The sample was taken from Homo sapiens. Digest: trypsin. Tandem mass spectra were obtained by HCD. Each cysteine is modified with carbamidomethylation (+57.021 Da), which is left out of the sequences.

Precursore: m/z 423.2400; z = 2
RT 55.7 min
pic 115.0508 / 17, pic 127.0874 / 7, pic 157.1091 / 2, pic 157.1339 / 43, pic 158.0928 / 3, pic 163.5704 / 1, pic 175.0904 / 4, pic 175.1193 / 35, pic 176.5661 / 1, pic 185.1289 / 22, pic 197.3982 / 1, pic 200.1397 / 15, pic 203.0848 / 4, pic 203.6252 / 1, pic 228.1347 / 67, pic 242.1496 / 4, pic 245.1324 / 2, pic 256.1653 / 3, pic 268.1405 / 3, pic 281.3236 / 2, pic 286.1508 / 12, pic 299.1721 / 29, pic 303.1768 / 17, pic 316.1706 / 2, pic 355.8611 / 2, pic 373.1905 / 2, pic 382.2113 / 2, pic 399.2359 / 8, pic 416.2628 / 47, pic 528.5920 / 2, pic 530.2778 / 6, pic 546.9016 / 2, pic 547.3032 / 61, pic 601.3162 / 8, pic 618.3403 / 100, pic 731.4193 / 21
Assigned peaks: 175.1193 = y1, 303.1768 = y2, 416.2628 = y3, 547.3032 = y4, 618.3403 = y5, 731.4193 = y6, 115.0508 = b1, 228.1347 = b2, 299.1721 = b3, 157.1091 = y1-H2O, 158.0928 = y1-NH3, 286.1508 = y2-NH3, 399.2359 = y3-NH3, 530.2778 = y4-NH3, 601.3162 = y5-NH3, 200.1397 = a2, 157.1339 = int LA-CO, 175.0904 = int AM-CO, 185.1289 = int LA, 203.0848 = int AM, 242.1496 = int LQ, 245.1324 = int ML, 316.1706 = int LAM, 373.1905 = int MLQ
Proposed peptide: [Carbamyl]-ALAMLQR
Confidence: fairly confident
Mods: carbamylation on the N-terminus; Calculated monoisotopic mass: 844.4589 Da; Cleavages seen: 6 of 6; Precursor neutral mass: 844.465 Da; Stretches of unproven order: none